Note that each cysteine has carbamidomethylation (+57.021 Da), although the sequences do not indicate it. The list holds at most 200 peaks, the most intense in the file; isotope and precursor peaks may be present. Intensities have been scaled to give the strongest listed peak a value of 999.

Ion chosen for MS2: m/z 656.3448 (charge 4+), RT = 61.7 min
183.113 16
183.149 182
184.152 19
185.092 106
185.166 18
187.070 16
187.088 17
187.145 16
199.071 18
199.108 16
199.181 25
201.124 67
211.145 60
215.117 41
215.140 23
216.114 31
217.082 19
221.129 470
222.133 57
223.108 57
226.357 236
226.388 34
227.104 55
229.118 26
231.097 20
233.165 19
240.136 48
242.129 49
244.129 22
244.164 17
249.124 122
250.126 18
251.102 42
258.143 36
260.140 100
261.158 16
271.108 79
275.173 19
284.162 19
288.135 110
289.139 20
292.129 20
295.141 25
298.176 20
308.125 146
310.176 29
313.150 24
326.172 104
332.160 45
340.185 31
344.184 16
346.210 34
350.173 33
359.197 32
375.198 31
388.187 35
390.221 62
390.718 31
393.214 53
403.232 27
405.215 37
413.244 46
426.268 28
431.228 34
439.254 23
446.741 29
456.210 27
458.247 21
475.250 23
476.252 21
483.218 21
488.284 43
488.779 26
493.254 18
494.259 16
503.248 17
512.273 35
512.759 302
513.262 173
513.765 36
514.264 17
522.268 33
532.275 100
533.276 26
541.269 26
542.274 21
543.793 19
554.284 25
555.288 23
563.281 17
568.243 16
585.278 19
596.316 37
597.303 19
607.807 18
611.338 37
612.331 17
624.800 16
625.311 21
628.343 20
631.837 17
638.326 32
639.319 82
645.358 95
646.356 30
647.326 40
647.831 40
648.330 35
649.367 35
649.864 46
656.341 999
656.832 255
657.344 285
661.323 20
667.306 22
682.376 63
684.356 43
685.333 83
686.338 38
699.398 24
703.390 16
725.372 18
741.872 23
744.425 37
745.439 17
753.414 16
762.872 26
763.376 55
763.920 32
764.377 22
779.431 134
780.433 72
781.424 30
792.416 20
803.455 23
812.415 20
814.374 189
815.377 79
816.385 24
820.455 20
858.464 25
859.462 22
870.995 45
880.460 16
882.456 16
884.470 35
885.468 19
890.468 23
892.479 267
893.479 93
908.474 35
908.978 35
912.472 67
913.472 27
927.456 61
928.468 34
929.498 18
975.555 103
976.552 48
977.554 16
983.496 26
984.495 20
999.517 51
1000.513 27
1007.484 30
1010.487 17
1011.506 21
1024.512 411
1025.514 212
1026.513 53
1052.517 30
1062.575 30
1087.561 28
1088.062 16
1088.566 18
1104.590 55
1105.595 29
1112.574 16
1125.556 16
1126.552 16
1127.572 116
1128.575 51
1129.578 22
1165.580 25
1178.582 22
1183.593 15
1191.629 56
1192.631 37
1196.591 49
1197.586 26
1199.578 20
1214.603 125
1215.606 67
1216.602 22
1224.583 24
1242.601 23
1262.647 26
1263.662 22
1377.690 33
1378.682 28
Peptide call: TFTVTEKPEVIDASELT(-18.01)PAVTTYK
Reliability: 0.75
Other possibilities: TFTVTEKPEVIDAS(-18.01)ELTPAVTTYK, probability 0.05; TFTVTEKPEVIDASE(-18.01)LTPAVTTYK, probability 0.05
The site of the modification is ambiguous.
Explained peaks under the best match:
656.34	p^4+
221.13	a2
779.43	y7
249.12	b2
326.17	internal PEV
975.56	y9
532.28	b5-18
780.43	y7 isotope
682.38	y6
390.22	y7^2+
222.13	a2 isotope
1191.63	y11
1104.59	y10
393.21	y3-18
976.55	y9 isotope
332.16	b3-18
488.28	y9^2+
611.34	y5
1192.63	y11 isotope
596.32	y11^2+
908.98	y17^2+ isotope
512.27	y4
908.47	y17^2+
431.23	b4-18
350.17	b3
1377.69	y13
1105.60	y10 isotope
310.18	y2
1378.68	y13 isotope
1087.56	y20^2+
533.28	b5-18 isotope
1262.65	y12
554.28	internal PEVID
439.25	internal PEVI
661.32	b6-18
543.79	y10-18^2+
725.37	y20^3+
250.13	b2 isotope
1088.57	y20^2+ 2nd isotope
631.84	y12^2+
1088.06	y20^2+ isotope
494.26	y4-18
977.55	y9 2nd isotope

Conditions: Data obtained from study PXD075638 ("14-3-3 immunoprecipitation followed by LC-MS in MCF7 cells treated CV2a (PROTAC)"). organism=Homo sapiens. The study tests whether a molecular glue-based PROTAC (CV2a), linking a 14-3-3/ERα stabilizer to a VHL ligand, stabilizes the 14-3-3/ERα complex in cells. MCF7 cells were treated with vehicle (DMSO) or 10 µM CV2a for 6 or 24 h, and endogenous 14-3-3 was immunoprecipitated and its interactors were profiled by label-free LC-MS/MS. The protein sample was treated with trypsin for digestion. Recorded with HCD fragmentation (instrument: Orbitrap Exploris 480).